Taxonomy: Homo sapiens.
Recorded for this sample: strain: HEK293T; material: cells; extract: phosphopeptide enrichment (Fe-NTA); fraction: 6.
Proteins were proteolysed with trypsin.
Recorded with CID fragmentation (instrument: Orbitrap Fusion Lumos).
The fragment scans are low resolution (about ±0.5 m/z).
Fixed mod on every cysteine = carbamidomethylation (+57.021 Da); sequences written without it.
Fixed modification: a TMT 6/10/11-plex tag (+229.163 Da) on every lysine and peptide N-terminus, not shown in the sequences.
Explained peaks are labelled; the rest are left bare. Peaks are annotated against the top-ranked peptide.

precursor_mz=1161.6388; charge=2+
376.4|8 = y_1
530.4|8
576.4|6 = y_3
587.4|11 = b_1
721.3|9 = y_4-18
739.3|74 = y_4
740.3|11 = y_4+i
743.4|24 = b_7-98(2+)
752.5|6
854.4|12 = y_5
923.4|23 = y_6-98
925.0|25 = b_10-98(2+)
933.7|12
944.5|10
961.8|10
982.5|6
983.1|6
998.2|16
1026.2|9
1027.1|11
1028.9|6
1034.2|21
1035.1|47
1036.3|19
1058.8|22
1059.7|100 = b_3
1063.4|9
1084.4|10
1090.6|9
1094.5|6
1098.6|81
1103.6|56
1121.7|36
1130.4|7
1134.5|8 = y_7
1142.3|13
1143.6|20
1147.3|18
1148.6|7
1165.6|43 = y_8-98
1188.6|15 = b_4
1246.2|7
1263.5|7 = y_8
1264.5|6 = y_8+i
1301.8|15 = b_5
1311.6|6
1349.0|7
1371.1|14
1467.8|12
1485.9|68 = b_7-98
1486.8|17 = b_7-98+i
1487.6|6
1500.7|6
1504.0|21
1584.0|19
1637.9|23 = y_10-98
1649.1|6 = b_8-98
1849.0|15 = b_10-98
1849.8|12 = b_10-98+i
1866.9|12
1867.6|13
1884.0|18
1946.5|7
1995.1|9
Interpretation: KKDELS(ph)DYAEK
Probability correct: 0.99
Monoisotopic mass: 2321.2691 Da
Explained intensity: 46%
Bonds covered: 8 of 10
Residues the ladder does not order: K2-D3, A9-E10